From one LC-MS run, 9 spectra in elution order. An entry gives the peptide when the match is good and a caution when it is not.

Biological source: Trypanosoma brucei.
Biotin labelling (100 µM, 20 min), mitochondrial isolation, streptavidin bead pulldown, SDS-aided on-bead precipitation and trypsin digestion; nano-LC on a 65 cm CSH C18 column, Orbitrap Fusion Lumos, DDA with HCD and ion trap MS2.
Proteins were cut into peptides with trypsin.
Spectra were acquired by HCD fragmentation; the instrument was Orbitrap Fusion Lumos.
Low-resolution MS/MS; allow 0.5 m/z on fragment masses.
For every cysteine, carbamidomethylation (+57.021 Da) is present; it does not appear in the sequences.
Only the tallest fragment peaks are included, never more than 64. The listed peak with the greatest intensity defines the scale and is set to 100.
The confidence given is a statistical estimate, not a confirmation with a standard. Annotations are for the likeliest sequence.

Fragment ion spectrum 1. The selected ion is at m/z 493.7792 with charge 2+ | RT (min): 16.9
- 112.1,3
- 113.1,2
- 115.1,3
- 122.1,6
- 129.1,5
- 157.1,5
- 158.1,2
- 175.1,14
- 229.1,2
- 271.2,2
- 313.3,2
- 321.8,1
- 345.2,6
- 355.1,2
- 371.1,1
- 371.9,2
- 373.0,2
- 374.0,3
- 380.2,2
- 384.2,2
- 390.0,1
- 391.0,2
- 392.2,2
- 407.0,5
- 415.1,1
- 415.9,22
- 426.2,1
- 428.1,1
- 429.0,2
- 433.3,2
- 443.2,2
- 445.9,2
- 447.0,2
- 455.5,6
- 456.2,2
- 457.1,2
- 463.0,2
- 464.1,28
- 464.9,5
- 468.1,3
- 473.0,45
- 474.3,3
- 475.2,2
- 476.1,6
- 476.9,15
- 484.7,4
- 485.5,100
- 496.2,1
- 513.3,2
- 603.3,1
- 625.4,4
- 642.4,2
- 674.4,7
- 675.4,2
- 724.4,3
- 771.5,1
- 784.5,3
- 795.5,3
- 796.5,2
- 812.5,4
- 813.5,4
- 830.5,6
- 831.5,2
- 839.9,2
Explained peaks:
| m/z | ion |
|---|---|
| 175.1 | y1 |
| 345.2 | y3 |
| 474.3 | y4 |
| 674.4 | y6 |
| 830.5 | y7 |
| 415.9 | y7^2 |
| 313.3 | b2 |
| 642.4 | b5 |
| 157.1 | y1-H2O |
| 625.4 | b5-NH3 |
| 724.4 | b6-NH3 |
| 795.5 | b7-NH3 |
| 129.1 | a1 |
| 784.5 | a7 |
| 675.4 | y6 13C |
| 831.5 | y7 13C |
Likeliest peptide: RRAEEVAR
Certainty: 99%
Competing matches: none

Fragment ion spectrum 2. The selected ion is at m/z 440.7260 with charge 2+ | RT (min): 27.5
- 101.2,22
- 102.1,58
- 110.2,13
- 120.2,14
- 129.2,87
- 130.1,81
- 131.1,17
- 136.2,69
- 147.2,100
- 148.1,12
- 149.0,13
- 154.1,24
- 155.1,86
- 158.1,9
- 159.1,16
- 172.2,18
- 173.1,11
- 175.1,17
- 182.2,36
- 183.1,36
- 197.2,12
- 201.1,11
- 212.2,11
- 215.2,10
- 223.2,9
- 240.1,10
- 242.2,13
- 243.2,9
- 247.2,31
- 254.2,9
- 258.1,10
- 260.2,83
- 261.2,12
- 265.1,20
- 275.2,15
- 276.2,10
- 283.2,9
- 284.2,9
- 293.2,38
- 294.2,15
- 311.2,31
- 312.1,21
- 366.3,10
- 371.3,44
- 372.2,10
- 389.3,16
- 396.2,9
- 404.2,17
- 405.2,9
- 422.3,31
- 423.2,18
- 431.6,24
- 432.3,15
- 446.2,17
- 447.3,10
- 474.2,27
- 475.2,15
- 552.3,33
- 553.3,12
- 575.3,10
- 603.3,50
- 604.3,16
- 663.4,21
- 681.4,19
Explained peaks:
| m/z | ion |
|---|---|
| 147.2 | y1 |
| 260.2 | y2 |
| 389.3 | y3 |
| 552.3 | y4 |
| 681.4 | y5 |
| 129.2 | y1-H2O |
| 242.2 | y2-H2O |
| 182.2 | b2-H2O |
| 311.2 | b3-H2O |
| 474.2 | b4-H2O |
| 603.3 | b5-H2O |
| 101.2 | a1 |
| 172.2 | a2 |
| 136.2 | immonium Y |
| 553.3 | y4 13C |
Likeliest peptide: QAEYELK
Certainty: 95%
Competing matches: none

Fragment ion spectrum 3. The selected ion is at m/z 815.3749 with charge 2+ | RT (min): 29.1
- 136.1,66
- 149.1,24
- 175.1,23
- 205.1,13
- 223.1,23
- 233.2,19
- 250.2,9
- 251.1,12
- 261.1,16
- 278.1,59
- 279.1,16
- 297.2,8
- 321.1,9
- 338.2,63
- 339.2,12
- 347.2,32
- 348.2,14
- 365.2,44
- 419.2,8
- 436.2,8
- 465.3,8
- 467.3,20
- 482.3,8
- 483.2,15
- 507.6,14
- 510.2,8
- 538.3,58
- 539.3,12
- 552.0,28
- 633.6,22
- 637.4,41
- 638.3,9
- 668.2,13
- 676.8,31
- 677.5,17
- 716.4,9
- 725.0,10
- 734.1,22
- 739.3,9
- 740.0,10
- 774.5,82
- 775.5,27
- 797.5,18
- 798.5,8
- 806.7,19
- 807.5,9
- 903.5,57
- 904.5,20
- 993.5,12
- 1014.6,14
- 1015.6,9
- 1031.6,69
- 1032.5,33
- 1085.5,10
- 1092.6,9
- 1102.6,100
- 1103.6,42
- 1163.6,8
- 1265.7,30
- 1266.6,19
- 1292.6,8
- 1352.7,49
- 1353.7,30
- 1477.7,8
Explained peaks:
| m/z | ion |
|---|---|
| 175.1 | y1 |
| 338.2 | y2 |
| 467.3 | y3 |
| 538.3 | y4 |
| 637.4 | y5 |
| 774.5 | y6 |
| 903.5 | y7 |
| 1031.6 | y8 |
| 1102.6 | y9 |
| 552.0 | y9^2 |
| 1265.7 | y10 |
| 633.6 | y10^2 |
| 1352.7 | y11 |
| 676.8 | y11^2 |
| 734.1 | y12^2 |
| 278.1 | b2 |
| 365.2 | b3 |
| 993.5 | b8 |
| 1092.6 | b9 |
| 1163.6 | b10 |
| 1292.6 | b11 |
| 321.1 | y2-NH3 |
| 1014.6 | y8-NH3 |
| 1085.5 | y9-NH3 |
| 725.0 | y12-H2O^2 |
| 261.1 | b2-NH3 |
| 347.2 | b3-H2O |
| 510.2 | b4-H2O |
| 250.2 | a2 |
| 806.7 | p-H2O^2 |
| 539.3 | y4 13C |
| 638.3 | y5 13C |
| 775.5 | y6 13C |
| 904.5 | y7 13C |
| 1015.6 | y8-NH3 13C |
| 1032.5 | y8 13C |
| 1103.6 | y9 13C |
| 1266.6 | y10 13C |
| 1353.7 | y11 13C |
Likeliest peptide: YNSYAQEHVAEYR
Certainty: 99%
Competing matches: none

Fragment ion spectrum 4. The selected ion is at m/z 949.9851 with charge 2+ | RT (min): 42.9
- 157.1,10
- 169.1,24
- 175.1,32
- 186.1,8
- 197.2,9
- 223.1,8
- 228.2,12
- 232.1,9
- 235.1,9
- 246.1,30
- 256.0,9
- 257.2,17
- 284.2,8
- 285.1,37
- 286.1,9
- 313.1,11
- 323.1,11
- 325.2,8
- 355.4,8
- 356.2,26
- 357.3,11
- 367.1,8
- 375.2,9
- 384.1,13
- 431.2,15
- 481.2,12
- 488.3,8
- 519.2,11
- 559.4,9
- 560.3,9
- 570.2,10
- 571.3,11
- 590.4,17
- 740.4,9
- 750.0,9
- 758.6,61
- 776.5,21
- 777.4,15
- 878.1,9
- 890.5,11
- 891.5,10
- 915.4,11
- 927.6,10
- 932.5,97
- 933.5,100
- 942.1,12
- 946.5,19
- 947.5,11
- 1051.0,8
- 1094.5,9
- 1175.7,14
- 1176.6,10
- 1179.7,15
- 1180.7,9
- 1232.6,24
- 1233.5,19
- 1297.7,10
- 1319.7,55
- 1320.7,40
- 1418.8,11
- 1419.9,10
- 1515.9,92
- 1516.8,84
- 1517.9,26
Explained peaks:
| m/z | ion |
|---|---|
| 175.1 | y1 |
| 232.1 | y2 |
| 590.4 | y6 |
| 776.5 | y8 |
| 946.5 | y10 |
| 1175.7 | y13 |
| 1232.6 | y14 |
| 1319.7 | y15 |
| 1418.8 | y16 |
| 1515.9 | y17 |
| 758.6 | y17^2 |
| 157.1 | b2 |
| 313.1 | b4 |
| 481.2 | b6 |
| 228.2 | a3 |
| 356.2 | a5 |
| 947.5 | y10 13C |
| 1176.6 | y13 13C |
| 1233.5 | y14 13C |
| 1320.7 | y15 13C |
| 1419.9 | y16 13C |
| 1516.8 | y17 13C |
Likeliest peptide: GVVGAPVSGGGDGISVATGEGR
Certainty: 99%
Competing matches: none

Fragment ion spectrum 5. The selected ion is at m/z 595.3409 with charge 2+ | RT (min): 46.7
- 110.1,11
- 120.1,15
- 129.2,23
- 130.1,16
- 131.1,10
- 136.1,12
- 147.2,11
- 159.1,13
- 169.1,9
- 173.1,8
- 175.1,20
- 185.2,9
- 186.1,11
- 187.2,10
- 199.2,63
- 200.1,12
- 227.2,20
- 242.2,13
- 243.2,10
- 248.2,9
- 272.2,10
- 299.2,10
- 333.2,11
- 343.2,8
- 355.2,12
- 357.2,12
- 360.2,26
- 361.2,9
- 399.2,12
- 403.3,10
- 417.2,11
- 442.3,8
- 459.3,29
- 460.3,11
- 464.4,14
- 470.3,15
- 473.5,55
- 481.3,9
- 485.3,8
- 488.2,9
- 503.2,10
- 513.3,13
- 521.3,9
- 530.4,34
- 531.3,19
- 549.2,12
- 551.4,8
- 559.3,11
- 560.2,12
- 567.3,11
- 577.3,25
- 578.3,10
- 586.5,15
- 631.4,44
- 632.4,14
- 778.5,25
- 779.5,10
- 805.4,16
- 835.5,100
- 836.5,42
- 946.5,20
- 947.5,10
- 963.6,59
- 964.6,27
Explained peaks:
| m/z | ion |
|---|---|
| 175.1 | y1 |
| 360.2 | y3 |
| 459.3 | y4 |
| 530.4 | y5 |
| 631.4 | y6 |
| 778.5 | y7 |
| 835.5 | y8 |
| 963.6 | y9 |
| 227.2 | b2 |
| 355.2 | b3 |
| 272.2 | y2-NH3 |
| 343.2 | y3-NH3 |
| 442.3 | y4-NH3 |
| 513.3 | y5-NH3 |
| 946.5 | y9-NH3 |
| 473.5 | y9-H2O^2 |
| 199.2 | a2 |
| 586.5 | p-H2O^2 |
| 120.1 | immonium F |
| 460.3 | y4 13C |
| 632.4 | y6 13C |
| 779.5 | y7 13C |
| 836.5 | y8 13C |
| 947.5 | y9-NH3 13C |
| 964.6 | y9 13C |
Likeliest peptide: LLQGFTAVANR
Certainty: 99%
Competing matches: none

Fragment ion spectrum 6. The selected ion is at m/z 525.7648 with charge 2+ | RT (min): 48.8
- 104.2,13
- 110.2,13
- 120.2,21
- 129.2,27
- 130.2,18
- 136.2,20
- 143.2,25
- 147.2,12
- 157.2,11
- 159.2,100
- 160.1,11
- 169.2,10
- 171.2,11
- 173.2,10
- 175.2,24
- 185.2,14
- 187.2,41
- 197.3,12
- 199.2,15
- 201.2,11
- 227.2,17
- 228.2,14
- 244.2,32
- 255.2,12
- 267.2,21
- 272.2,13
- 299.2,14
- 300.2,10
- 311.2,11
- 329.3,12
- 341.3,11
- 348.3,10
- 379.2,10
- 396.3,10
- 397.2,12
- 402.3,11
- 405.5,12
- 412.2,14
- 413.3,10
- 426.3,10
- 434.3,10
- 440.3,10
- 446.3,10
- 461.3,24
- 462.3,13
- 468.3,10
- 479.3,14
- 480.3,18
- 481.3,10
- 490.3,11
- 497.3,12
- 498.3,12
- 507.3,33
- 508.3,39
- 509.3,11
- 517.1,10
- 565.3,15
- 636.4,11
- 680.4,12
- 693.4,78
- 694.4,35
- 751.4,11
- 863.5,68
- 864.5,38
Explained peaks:
| m/z | ion |
|---|---|
| 175.2 | y1 |
| 680.4 | y6 |
| 751.4 | y7 |
| 864.5 | y8 |
| 187.2 | b2 |
| 157.2 | y1-H2O |
| 169.2 | b2-H2O |
| 159.2 | a2 |
| 272.2 | a3 |
| 517.1 | p-H2O^2 |
| 120.2 | immonium F |
Likeliest peptide: DALAAFESAR
Certainty: 70%
Competing matches: none

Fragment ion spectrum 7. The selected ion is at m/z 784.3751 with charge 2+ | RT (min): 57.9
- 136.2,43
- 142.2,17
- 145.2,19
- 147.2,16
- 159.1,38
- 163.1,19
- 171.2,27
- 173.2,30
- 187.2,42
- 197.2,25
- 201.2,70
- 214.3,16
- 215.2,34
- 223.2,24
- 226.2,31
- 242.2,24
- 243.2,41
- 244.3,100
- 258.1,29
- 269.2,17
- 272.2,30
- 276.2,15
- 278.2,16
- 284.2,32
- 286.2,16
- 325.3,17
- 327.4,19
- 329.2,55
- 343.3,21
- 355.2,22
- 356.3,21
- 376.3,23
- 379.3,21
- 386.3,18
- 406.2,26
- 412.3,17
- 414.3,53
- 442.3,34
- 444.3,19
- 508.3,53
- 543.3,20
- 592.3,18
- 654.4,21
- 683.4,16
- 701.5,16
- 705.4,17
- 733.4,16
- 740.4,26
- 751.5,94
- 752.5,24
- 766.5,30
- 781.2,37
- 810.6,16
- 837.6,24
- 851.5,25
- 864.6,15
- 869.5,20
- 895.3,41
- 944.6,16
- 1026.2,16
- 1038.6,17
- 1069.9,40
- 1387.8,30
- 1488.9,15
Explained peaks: nothing assigned
Likeliest peptide: unknown

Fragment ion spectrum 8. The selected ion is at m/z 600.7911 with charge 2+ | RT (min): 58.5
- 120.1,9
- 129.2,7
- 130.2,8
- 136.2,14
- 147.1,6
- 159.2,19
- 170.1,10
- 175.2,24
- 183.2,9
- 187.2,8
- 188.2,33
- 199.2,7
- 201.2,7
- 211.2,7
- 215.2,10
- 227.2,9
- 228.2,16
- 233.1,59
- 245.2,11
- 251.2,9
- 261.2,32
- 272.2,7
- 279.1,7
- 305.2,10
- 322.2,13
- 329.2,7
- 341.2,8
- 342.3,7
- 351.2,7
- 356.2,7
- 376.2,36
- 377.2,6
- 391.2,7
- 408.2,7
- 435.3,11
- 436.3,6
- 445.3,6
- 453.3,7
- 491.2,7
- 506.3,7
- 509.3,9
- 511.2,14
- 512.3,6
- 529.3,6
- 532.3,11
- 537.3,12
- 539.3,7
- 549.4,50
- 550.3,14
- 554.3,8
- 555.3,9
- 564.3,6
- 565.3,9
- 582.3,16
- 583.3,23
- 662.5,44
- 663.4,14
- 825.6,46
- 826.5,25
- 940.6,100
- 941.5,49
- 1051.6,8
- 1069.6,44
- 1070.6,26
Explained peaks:
| m/z | ion |
|---|---|
| 175.2 | y1 |
| 322.2 | y2 |
| 435.3 | y3 |
| 549.4 | y4 |
| 662.5 | y5 |
| 825.6 | y6 |
| 940.6 | y7 |
| 1069.6 | y8 |
| 261.2 | b2 |
| 376.2 | b3 |
| 539.3 | b4 |
| 305.2 | y2-NH3 |
| 532.3 | y4-NH3 |
| 1051.6 | y8-H2O |
| 233.1 | a2 |
| 511.2 | a4 |
| 120.1 | immonium F |
| 136.2 | immonium Y |
| 377.2 | b3 13C |
| 550.3 | y4 13C |
| 663.4 | y5 13C |
| 826.5 | y6 13C |
| 941.5 | y7 13C |
| 1070.6 | y8 13C |
Likeliest peptide: MEDYINIFR
Certainty: 99%
Competing matches: none

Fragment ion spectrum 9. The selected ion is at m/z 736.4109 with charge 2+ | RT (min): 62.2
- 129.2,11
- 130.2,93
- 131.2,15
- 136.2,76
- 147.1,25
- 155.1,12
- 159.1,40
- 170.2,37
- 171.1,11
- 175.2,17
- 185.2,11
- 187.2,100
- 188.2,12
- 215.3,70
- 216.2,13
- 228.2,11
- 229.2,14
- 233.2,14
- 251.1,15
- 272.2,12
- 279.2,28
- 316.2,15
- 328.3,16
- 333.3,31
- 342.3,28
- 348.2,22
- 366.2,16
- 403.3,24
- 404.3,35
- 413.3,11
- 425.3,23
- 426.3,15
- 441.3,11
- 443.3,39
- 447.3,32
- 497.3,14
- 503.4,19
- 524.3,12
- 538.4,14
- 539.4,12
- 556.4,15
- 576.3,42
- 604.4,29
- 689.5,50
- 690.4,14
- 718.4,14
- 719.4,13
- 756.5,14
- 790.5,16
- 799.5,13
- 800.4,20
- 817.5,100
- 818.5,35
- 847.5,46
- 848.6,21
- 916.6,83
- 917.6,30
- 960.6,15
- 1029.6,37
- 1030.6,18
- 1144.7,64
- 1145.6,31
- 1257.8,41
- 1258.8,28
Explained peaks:
| m/z | ion |
|---|---|
| 175.2 | y1 |
| 447.3 | y4 |
| 576.3 | y5 |
| 689.5 | y6 |
| 817.5 | y7 |
| 916.6 | y8 |
| 1029.6 | y9 |
| 1144.7 | y10 |
| 1257.8 | y11 |
| 215.3 | b2 |
| 328.3 | b3 |
| 443.3 | b4 |
| 556.4 | b5 |
| 342.3 | y3-H2O |
| 799.5 | y7-H2O |
| 800.4 | y7-NH3 |
| 425.3 | b4-H2O |
| 538.4 | b5-H2O |
| 187.2 | a2 |
| 690.4 | y6 13C |
| 818.5 | y7 13C |
| 917.6 | y8 13C |
| 1030.6 | y9 13C |
| 1145.6 | y10 13C |
| 1258.8 | y11 13C |
Likeliest peptide: TLLDLVQIESQGR
Certainty: 99%
Competing matches: none